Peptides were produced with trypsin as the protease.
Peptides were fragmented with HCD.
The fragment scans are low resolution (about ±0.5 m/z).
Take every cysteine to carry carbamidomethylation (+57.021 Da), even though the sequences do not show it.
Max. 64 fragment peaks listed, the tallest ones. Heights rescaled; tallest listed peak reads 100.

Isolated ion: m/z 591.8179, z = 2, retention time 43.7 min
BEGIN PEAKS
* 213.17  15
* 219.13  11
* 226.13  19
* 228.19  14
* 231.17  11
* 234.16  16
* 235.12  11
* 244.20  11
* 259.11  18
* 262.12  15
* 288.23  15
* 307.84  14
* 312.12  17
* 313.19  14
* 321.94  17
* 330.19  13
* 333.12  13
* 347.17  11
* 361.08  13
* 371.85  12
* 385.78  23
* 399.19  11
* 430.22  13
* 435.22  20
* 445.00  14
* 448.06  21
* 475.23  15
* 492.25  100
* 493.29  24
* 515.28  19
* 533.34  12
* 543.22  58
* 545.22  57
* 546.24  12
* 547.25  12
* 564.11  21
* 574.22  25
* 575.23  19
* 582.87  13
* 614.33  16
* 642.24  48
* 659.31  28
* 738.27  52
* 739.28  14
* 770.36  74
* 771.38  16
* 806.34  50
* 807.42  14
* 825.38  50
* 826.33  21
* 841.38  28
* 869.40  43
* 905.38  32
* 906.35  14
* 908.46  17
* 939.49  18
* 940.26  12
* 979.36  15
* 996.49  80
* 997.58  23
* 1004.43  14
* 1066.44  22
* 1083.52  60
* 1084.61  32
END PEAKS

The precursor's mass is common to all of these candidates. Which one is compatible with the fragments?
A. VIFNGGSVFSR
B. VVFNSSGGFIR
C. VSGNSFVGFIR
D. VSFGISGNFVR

The peptide is VSGNSFVGFIR (C). b and y ions matched to peaks: 3 for A, 5 for B, 10 for C and 2 for D.

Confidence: very strong, 99%
Peak assignments:
- 226.13: b3-18
- 244.20: b3
- 288.23: y2
- 330.19: a4
- 435.22: y3
- 475.23: y4-17
- 492.25: y4
- 493.29: y4 M+1
- 574.22: b6-18
- 582.87: parent-18^2
- 738.27: y6
- 739.28: y6 M+1
- 825.38: y7
- 826.33: y7 M+1
- 939.49: y8
- 996.49: y9
- 997.58: y9 M+1
- 1083.52: y10
- 1084.61: y10 M+1